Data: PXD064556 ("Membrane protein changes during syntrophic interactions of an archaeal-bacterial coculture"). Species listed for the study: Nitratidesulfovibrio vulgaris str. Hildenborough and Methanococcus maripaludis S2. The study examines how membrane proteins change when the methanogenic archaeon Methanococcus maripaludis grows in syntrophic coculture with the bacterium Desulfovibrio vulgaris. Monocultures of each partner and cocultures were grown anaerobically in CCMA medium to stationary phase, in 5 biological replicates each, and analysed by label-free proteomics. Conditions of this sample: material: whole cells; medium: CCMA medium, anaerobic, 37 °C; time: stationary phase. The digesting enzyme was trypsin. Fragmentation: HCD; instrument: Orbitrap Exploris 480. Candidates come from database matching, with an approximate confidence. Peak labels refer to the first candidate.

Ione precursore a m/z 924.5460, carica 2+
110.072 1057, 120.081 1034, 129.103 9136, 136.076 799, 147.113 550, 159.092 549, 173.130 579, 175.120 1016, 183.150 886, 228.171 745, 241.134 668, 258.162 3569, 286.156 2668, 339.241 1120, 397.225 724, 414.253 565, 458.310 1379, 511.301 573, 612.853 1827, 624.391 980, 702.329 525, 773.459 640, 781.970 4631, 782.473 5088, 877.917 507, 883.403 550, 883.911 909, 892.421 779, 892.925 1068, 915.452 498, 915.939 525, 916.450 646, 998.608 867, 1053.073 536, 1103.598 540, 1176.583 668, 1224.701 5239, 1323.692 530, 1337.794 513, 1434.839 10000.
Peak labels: immonium W (159.092) | y1 (175.120) | int VK (228.171) | a2 (258.162) | b2 (286.156) | int KPL (339.241) | b3-NH3 (397.225) | b3 (414.253) | y4 (458.310) | b4 (511.301) | y11²⁺ (612.853) | b5 (624.391) | y14-NH3²⁺ (773.459) | y14²⁺ (781.970) | y14²⁺ isotope (782.473) | y9 (998.608) | y11 (1224.701) | y12 (1337.794) | y13 (1434.839)
Proposed peptide: WVKPLPEAQLLDIVAR
Match confidence: 0.90
Formula: C87H142N22O22
Error: +5.7 ppm
Intensity explained: 65%
Bonds covered: 7 of 15
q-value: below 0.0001
Source protein: 1-deoxy-D-xylulose-5-phosphate synthase (dxs, Q72CD3)